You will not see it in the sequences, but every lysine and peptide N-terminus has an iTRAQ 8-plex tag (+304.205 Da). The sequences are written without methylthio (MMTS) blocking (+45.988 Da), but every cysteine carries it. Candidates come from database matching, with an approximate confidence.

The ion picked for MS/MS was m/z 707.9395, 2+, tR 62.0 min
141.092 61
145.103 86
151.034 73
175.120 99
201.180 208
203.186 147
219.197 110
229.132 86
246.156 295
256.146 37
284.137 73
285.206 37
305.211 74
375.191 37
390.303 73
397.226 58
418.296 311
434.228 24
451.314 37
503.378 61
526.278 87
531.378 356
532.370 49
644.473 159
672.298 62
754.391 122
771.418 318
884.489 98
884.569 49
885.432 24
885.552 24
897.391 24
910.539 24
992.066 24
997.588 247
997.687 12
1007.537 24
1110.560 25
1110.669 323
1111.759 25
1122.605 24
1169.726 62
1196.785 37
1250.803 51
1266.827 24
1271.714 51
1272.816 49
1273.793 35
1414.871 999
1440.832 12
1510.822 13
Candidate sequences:
1) LLLPWLEAR (99%)
Modified residues: only the fixed ones | Elemental formula: C61[13C]7H111N16[15N]O15 | Monoisotopic mass: 1413.8651 Da | Precursor error: -0.4 ppm | Matched intensity: 65% | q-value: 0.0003 | Protein: Clathrin heavy chain 1 (CLTC, Q00610) | Taxon: Homo sapiens | Neutral mass: 1413.864 Da | Residues the ladder does not order: P4-E7
Peak annotations:
175.12 → y1
246.16 → y2
771.42 → y6
884.49 → y7
997.59 → y8
418.30 → b1
531.38 → b2
644.47 → b3
1169.73 → b7
229.13 → y2-NH3
754.39 → y6-NH3
390.30 → a1
503.38 → a2
1414.87 → precursor
256.15 → internal-PW-CO
284.14 → internal-PW
397.23 → internal-LPW
305.21 → intact tag

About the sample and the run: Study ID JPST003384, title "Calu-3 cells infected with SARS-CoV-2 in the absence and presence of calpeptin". The sample derives from Homo sapiens. Experimental condition: strain: Calu-3; material: cells. The peptides come from proteins digested with trypsin. Analysis was carried out on TripleTOF 5600.